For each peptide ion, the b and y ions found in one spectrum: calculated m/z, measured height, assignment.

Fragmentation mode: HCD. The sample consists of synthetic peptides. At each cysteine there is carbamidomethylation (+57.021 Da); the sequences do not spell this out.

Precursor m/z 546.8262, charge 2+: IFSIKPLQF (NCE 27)
166.086=19% = y1|261.160=42% = b2|294.145=5% = y2|343.715=1% = b6++|348.192=8% = b3|400.257=1% = b7++
407.229=1% = y3|416.750=1% = y7++|461.276=2% = b4|464.287=2% = b8++|490.284=2% = y8++|504.282=34% = y4
589.371=1% = b5|632.377=17% = y5|686.424=2% = b6|745.461=10% = y6|799.508=7% = b7|832.493=100% = y7
927.566=11% = b8|979.561=24% = y8

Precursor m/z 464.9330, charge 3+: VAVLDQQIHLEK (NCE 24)
147.113=6% = y1|171.113=51% = b2|270.181=11% = b3|276.155=5% = y2|320.195=1% = y5++|383.265=1% = b4
384.224=1% = y6++|389.239=7% = y3|448.253=6% = y7++|498.292=1% = b5|505.767=35% = y8++|526.298=12% = y4
562.309=71% = y9++|611.843=100% = y10++|639.382=7% = y5|647.362=62% = y11++|754.409=1% = b7|767.441=5% = y6
895.500=5% = y7|1010.527=18% = y8|1123.611=5% = y9

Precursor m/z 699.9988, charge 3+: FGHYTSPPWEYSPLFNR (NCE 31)
175.119=7% = y1|289.162=4% = y2|323.687=31% = y5++|342.156=11% = b3|367.203=7% = y6++|395.680=25% = b7++
436.230=16% = y3|444.206=15% = b8++|505.219=5% = b4|537.246=6% = b9++|549.314=11% = y4|601.767=12% = b10++
606.267=6% = b5|646.367=100% = y5|654.822=4% = y10++|683.299=5% = b11++|693.299=25% = b6|703.349=13% = y11++
726.815=2% = b12++|733.399=57% = y6|790.352=9% = b7|887.405=3% = b8|896.462=66% = y7|1025.505=28% = y8
1073.484=11% = b9|1202.526=11% = b10|1211.584=10% = y9|1308.637=4% = y10

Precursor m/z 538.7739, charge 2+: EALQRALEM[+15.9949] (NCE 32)
166.053=100% = y1|201.087=24% = b2|295.096=15% = y2|314.171=4% = b3|408.180=3% = y3|438.734=3% = y7++
598.331=14% = b5|635.318=22% = y5|669.368=13% = b6|763.377=35% = y6|782.452=30% = b7|876.461=28% = y7
911.495=33% = b8|947.498=4% = y8

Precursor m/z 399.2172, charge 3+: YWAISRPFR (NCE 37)
175.119=46% = y1|210.124=1% = y3++|288.174=3% = y4++|322.187=2% = y2|331.690=10% = y5++|350.150=3% = b2
388.232=17% = y6++|419.240=44% = y3|423.751=100% = y7++|516.791=34% = y8++|575.341=1% = y4|662.373=4% = y5
775.457=2% = y6|846.494=3% = y7

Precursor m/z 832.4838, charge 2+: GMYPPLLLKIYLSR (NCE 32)
175.119=5% = y1|189.069=5% = b2|352.133=5% = b3|538.298=5% = y4|608.395=22% = y10++|651.382=5% = y5
656.921=100% = y11++|738.453=5% = y12++|779.477=9% = y6|892.561=11% = y7|1005.646=11% = y8|1215.782=28% = y10
1312.835=27% = y11

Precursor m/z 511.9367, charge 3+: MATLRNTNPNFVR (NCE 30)
175.119=11% = y1|203.085=20% = b2|274.187=5% = y2|287.163=1% = b5++|304.133=4% = b3|316.679=41% = y5++
344.184=1% = b6++|373.701=1% = y6++|394.708=2% = b7++|417.217=1% = b4|421.256=13% = y3|451.729=1% = b8++
500.256=3% = b9++|535.299=15% = y4|559.297=7% = y9++|573.318=2% = b5|615.839=13% = y10++|632.352=61% = y5
666.363=100% = y11++|687.361=3% = b6|701.881=80% = y12++|746.394=4% = y6|788.408=5% = b7|847.442=1% = y7
902.451=13% = b8|961.485=1% = y8

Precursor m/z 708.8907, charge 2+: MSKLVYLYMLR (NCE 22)
175.119=11% = y1|219.080=3% = b2|288.203=5% = y2|347.175=30% = b3|419.243=10% = y3|460.259=48% = b4
559.327=59% = b5|582.307=24% = y4|599.854=56% = y9++|643.370=19% = y10++|695.391=25% = y5|722.391=13% = b6
835.475=15% = b7|858.454=100% = y6|957.523=76% = y7|998.538=6% = b8|1070.607=52% = y8|1198.702=4% = y9
1242.662=4% = b10|1285.734=4% = y10

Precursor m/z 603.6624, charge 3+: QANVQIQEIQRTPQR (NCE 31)
175.119=8% = y1|200.103=9% = b2|314.146=5% = b3|329.193=1% = y5++|393.222=3% = y6++|400.230=3% = y3
413.214=3% = b4|449.764=10% = y7++|501.278=3% = y4|514.286=9% = y8++|578.315=44% = y9++|634.857=77% = y10++
698.886=100% = y11++|748.421=31% = y12++|753.905=5% = b13++|805.442=64% = y13++|840.961=20% = y14++

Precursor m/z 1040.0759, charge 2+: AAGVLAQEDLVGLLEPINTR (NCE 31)
143.081=2% = b2|175.119=6% = y1|200.103=14% = b3|276.167=7% = y2|299.171=28% = b4|390.210=10% = y3
412.255=23% = b5|483.293=13% = b6|600.346=97% = y5|611.351=8% = b7|729.389=38% = y6|740.394=8% = b8
842.473=32% = y7|855.421=12% = b9|955.557=13% = y8|968.505=13% = b10|1012.579=100% = y9|1067.573=10% = b11
1111.647=29% = y10|1124.595=8% = b12|1224.731=14% = y11|1339.758=18% = y12|1350.763=7% = b14|1468.801=21% = y13
1596.859=19% = y14|1667.896=18% = y15|1780.980=5% = y16

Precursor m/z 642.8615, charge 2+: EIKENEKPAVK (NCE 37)
147.113=39% = y1|246.181=25% = y2|414.271=100% = y4|521.798=42% = y9++|542.366=17% = y5|671.409=10% = y6
785.452=30% = y7|914.494=32% = y8|1042.589=19% = y9

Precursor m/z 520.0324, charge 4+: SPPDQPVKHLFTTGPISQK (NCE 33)
147.113=78% = y1|185.092=99% = b2|275.171=11% = y2|286.674=50% = y5++|315.184=9% = y6++|362.203=100% = y3
475.287=32% = y4|550.298=8% = b10++|572.340=72% = y5|629.362=95% = y6|631.679=14% = y17+++|674.356=11% = b12++
730.409=56% = y7|776.946=24% = y14++|831.457=57% = y8|978.525=36% = y9|1228.668=11% = y11

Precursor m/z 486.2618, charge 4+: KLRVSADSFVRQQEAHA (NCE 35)
227.114=52% = y2|242.186=4% = b2|298.151=11% = y3|328.216=5% = b6++|385.730=10% = b7++|420.210=6% = y7++
429.246=7% = b8++|463.265=8% = b12+++|469.744=25% = y8++|502.780=4% = b9++|505.951=4% = b13+++|543.278=32% = y9++
548.965=7% = b14+++|567.620=17% = y15+++|586.794=36% = y10++|605.315=100% = y16+++|630.365=4% = b11++|644.307=31% = y11++
679.826=7% = y12++|694.394=17% = b12++|758.423=16% = b13++|770.452=5% = b7|822.944=18% = b14++